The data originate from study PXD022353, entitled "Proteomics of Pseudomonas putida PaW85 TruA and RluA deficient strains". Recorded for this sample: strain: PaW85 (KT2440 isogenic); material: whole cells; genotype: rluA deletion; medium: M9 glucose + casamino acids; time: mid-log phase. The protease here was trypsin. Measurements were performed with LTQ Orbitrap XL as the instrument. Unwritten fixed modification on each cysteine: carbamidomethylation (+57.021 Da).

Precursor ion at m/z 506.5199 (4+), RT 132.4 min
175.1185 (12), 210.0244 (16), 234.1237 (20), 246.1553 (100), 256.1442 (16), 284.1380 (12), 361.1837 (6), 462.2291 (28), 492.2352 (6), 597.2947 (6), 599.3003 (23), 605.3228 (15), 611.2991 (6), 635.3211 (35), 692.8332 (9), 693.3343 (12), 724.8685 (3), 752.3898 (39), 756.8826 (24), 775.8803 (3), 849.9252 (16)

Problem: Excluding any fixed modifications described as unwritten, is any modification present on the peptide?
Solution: The answer is no.

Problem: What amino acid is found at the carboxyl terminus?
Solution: It is arginine (R).

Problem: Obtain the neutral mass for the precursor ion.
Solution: Mass (neutral) 2022.050 Da, computed as (m/z − 1.00728) × 4.

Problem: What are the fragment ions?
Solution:
y2+	246.1553
y10++	635.3211
y4+	462.2291
y12++	756.8826
y14+++	599.3003
internal-PW-CO	256.1442
y13++	849.9252
internal-PW	284.1380
y1+	175.1185
y11++ isotope	693.3343
y11++	692.8332
y3+	361.1837

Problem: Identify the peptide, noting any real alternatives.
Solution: VKPWKDYRPMFITDAR (0.85); or VKPWKDYRPMFLTDAR (0.15)
The sequence fits with Ile and with Leu.

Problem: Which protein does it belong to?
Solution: Membrane-bound lytic murein transglycosylase B (mltB, Q88DM0), residues 92 to 107.